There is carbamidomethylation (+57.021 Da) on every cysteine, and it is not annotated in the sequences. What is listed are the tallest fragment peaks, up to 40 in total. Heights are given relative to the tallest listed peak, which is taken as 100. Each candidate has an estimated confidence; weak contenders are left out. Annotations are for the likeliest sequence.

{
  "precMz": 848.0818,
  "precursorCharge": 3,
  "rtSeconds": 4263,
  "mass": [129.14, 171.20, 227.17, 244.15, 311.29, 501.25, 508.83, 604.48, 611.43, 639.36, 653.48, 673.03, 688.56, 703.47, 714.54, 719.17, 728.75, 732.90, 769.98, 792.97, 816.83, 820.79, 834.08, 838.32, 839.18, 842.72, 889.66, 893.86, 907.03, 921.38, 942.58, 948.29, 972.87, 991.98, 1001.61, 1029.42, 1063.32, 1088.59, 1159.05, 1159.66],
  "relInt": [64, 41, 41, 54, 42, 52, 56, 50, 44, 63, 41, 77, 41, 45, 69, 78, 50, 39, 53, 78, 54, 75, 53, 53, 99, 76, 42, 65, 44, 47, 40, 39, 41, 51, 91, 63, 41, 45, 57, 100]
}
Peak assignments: 129.14 is y1-H2O, 244.15 is b2, 714.54 is y13++, 838.32 is y7, 972.87 is y17++, 1001.61 is y8, 1029.42 is y18++, 1088.59 is y9, 1159.66 is y10
Call: [Carbamyl]-EALKITWDDGPNASYDTTAFRK 25%

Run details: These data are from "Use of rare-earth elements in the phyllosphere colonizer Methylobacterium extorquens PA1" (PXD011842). Organism of origin: Methylorubrum extorquens PA1. Recorded for this sample: strain: PA1; material: bacterial cells. Protease used: trypsin. Instrument = Orbitrap Fusion; fragmentation = HCD. MS2 resolution: low (0.5 m/z tolerance).